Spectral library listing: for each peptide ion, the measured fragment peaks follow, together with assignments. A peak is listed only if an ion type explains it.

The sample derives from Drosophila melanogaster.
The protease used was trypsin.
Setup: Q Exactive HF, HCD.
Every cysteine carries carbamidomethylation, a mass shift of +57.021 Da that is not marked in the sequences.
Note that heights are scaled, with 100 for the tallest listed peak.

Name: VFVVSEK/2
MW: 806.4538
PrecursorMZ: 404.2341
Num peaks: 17
72.08 100 immonium V
84.08 8 immonium K-NH3
120.08 66 immonium F
129.10 15 y1-H2O+
130.09 8 y1-NH3+
147.11 20 y1+
171.15 6 internal VV-CO
199.14 7 internal VV
219.15 64 a2+
247.14 26 b2+
258.14 6 y2-H2O+
276.16 8 y2+
363.19 31 y3+
395.72 2 parent-NH3++
462.26 21 y4+
561.33 24 y5+
708.39 3 y6+
Reliability: 99%

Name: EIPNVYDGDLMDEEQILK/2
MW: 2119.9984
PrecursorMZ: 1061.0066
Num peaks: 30
147.11 3 y1+
184.11 5 internal PN-CO
186.12 3 internal NV-CO
212.10 100 internal PN
214.12 3 internal NV
215.14 21 a2+
243.14 2 b2+
260.20 15 y2+
311.17 68 internal PNV
373.28 3 y3+
436.22 3 b4-H2O+
474.24 5 internal PNVY
501.34 4 y4+
535.29 5 b5-H2O+
553.29 3 b5+
589.26 22 internal PNVYD
630.39 10 y5+
759.42 12 y6+
874.45 20 y7+
931.44 3 y16-NH3++
939.94 28 y16++
1005.49 25 y8+
1118.57 22 y9+
1233.60 12 y10+
1290.63 39 y11+
1405.65 45 y12+
1568.72 57 y13+
1667.79 13 y14+
1781.83 4 y15+
1878.85 5 y16+
Reliability: 99%

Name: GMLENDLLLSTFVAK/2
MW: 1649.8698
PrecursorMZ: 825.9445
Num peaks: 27
120.08 80 immonium F
129.10 44 y1-H2O+
130.09 30 y1-NH3+
147.11 41 y1+
161.07 51 a2+
189.07 59 b2+
200.14 9 y2-H2O+
201.12 7 y2-NH3+
215.14 28 internal LE-CO
218.15 52 y2+
243.14 47 internal LE
302.15 38 b3+
317.22 27 y3+
343.16 15 internal NDL
456.25 10 internal NDLL
464.29 26 y4+
472.21 14 internal LEND
548.31 8 y5-NH3+
565.34 11 y5+
643.24 16 b6-NH3+
652.37 69 y6+
765.45 100 y7+
878.54 82 y8+
991.61 39 y9+
1106.64 16 y10+
1220.69 60 y11+
1349.74 16 y12+
Reliability: 99%

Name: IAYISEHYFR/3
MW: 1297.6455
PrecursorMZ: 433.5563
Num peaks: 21
102.06 5 immonium E
110.07 26 immonium H
120.08 69 immonium F
136.08 100 immonium Y
157.13 39 a2+
173.13 11 internal IS-CO
175.12 33 y1+
185.13 14 b2+
201.12 5 internal IS
207.11 43 internal AY-CO
235.11 27 internal AY
311.66 17 y4++
322.19 6 y2+
354.14 5 internal SEH
419.70 18 y6++
485.25 21 y3+
622.31 30 y4+
751.35 16 y5+
820.38 4 y6-H2O+
838.38 98 y6+
951.47 22 y7+
Reliability: 99%

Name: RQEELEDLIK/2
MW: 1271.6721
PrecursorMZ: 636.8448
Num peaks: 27
102.06 2 immonium E
129.10 24 y1-H2O+
130.09 34 y1-NH3+
147.11 52 y1+
201.12 10 internal DL-CO
229.12 4 internal DL
242.19 4 y2-H2O+
245.08 5 internal ED
260.20 18 y2+
340.15 1 internal LED-H2O
358.16 4 internal LED
373.28 10 y3+
393.19 4 b6++
414.21 4 b3+
450.71 6 b7++
488.31 4 y4+
543.25 9 b4+
628.34 5 parent-NH3++
656.34 10 b5+
785.38 10 b6+
883.39 7 b7-NH3+
900.41 100 b7+
985.49 2 a8+
996.46 4 b8-NH3+
1013.49 57 b8+
1098.58 15 a9+
1126.58 22 b9+
Reliability: 99%